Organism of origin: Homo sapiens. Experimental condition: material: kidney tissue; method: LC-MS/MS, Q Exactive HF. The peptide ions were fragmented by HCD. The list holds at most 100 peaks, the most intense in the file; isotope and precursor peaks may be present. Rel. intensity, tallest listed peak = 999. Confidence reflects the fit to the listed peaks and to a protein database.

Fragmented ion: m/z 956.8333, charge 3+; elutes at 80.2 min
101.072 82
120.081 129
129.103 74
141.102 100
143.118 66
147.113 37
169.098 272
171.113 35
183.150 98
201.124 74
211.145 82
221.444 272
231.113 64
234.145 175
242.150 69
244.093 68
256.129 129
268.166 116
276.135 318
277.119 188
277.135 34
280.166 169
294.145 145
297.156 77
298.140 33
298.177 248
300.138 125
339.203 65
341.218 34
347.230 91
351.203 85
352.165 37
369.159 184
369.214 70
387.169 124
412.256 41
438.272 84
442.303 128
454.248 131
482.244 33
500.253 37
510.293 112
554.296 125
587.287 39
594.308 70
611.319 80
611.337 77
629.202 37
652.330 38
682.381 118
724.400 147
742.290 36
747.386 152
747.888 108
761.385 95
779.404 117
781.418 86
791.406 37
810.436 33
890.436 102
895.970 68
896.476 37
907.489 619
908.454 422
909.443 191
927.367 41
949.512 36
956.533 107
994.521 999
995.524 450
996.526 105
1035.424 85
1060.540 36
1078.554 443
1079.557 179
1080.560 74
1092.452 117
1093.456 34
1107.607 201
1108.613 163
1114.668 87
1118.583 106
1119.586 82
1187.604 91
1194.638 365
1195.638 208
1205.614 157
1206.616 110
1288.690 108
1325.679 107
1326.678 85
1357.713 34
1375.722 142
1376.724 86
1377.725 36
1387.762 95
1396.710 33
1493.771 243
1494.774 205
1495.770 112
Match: AVPGLTGGAGPAEPLSPAMSISPQATYLSK
Reliability: 0.99
Molecular formula: C127H206N32O41S
Matched intensity: 67%
Protein match: NHS-like protein 3 (NHSL3, Q9P206)
Location: 265-294
Organism: Homo sapiens
Observed mass: 2867.478 Da
Peak annotations: 994.521 y9+, 907.489 y8+, 995.524 y9+ iso1, 1078.554 b13+, 1194.638 y11+, 169.098 internal PA, 298.177 internal PLS, 1493.771 y14+, 1195.638 y11+ iso1, 1494.774 y14+ iso1, 1107.607 y10+, 1079.557 b13+ iso1, 234.145 y2+, 280.166 internal PLS-H2O, 1108.613 y10+ iso1, 747.386 y14++, 724.400 b9+, 1375.722 b16+, 454.248 y8++, 256.129 internal SPA, 300.138 internal PAM, 387.169 internal SPAM, 682.381 y6+, 268.166 b3+, 510.293 y4+, 1495.770 y14+ iso2, 747.888 y14++ iso1, 1288.690 b15+, 1325.679 y12+, 996.526 y9+ iso2, 141.102 internal PA-CO, 183.150 internal PL-CO, 347.230 y3+, 1376.724 b16+ iso1, 781.418 b10+, 1326.678 y12+ iso1, 438.272 b5+, 211.145 internal PL, 101.072 imm Q, 297.156 internal PQA, 611.337 y5+, 1080.560 b13+ iso2, 129.103 y1-H2O+, 201.124 internal LS, 369.214 internal PGLT, 594.308 y5-NH3+, 895.970 y17++, 143.118 a2+, 587.287 internal PAMSIS, 500.253 internal PAMSI, 896.476 y17++ iso1, 147.113 y1+, 949.512 b12+, 1060.540 b13-H2O+, 1377.725 b16+ iso2, 171.113 b2+, 1357.713 b16-H2O+, 810.436 y7+, 298.140 internal PAE, 1396.710 y13+